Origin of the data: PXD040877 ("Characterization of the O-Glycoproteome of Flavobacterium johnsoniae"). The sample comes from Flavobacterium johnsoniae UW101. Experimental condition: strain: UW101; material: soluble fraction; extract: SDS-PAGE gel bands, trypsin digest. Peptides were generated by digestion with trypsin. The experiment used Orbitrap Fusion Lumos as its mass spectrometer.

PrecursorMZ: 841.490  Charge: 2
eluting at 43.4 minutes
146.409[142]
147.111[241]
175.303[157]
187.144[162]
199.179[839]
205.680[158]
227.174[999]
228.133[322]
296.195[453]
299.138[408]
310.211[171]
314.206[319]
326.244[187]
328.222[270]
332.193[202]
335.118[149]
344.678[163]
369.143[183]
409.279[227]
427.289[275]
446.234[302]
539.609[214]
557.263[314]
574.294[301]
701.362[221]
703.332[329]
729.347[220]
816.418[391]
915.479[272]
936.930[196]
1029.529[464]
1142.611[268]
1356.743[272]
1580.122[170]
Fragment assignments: 147.111 (y1+); 199.179 (a2+); 227.174 (b2+); 228.133 (LN internal); 296.195 (IVT-H2O internal); 310.211 (TLL-H2O internal); 314.206 (IVT internal); 326.244 (b3+); 328.222 (TLL internal); 332.193 (y3+); 409.279 (b4-H2O+); 427.289 (b4+); 446.234 (y4+); 557.263 (y5-NH3+); 574.294 (y5+); 703.332 (y6+); 816.418 (y7+); 915.479 (y8+); 1029.529 (y9+); 1142.611 (y10+); 1356.743 (y12+)
What it could be:
* IIVTLLNVLEQNNAK - confident, 99%
Calculated monoisotopic mass: 1680.9774 Da; Bonds covered: 12 of 14; Source protein: acetyl-CoA C-acetyltransferase (Fjoh_4612, A5FB08); Residues: 357-371; Observed mass: 1680.965 Da